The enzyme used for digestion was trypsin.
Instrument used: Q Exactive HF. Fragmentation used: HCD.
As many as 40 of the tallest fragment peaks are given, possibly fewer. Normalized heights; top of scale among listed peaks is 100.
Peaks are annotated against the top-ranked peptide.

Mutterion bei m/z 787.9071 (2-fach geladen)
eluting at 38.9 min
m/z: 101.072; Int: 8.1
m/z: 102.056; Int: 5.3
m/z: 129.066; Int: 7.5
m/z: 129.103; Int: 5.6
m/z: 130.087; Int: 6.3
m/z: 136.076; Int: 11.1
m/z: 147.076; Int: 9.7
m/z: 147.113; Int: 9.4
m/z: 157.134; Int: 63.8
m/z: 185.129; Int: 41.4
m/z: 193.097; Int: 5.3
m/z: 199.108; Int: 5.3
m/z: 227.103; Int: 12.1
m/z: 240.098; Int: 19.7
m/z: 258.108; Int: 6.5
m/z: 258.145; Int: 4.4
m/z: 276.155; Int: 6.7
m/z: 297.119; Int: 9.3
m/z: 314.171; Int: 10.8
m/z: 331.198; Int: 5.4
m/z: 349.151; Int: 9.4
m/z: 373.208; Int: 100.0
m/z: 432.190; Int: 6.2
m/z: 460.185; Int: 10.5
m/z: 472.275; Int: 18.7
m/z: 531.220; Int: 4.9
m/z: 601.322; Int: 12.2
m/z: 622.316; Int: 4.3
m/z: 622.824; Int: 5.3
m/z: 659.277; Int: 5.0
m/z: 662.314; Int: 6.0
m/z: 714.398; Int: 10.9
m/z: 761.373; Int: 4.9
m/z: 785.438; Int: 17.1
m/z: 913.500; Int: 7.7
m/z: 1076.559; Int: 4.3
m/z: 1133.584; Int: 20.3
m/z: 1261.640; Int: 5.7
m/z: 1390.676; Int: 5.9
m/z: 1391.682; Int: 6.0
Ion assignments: Imm-Q = 101.072, Imm-E = 102.056, y1-18 = 129.103, y1-17 = 130.087, Imm-Y = 136.076, y1 = 147.113, a2 = 157.134, b2 = 185.129, int PE-28 = 199.108, int PE = 227.103, int EQ-18 = 240.098, int EQ = 258.108, y2-18 = 258.145, y2 = 276.155, b3 = 314.171, int QGY = 349.151, y3 = 373.208, y4 = 472.275, y5 = 601.322, y11-18(2+) = 622.316, b6 = 662.314, y6 = 714.398, y7 = 785.438, y8 = 913.500, y9 = 1076.559, y10 = 1133.584, y11 = 1261.640, y12 = 1390.676, y12 isotope = 1391.682
Proposed sequence: AIEQGYQALEVPEK [almost certain]
Formula: C70H111N17O24 | Monoisotopic mass: 1573.7988 Da | Share of listed intensity explained: 86% | Measured neutral mass: 1573.800 Da | Residues whose order the peaks leave open: A1-I2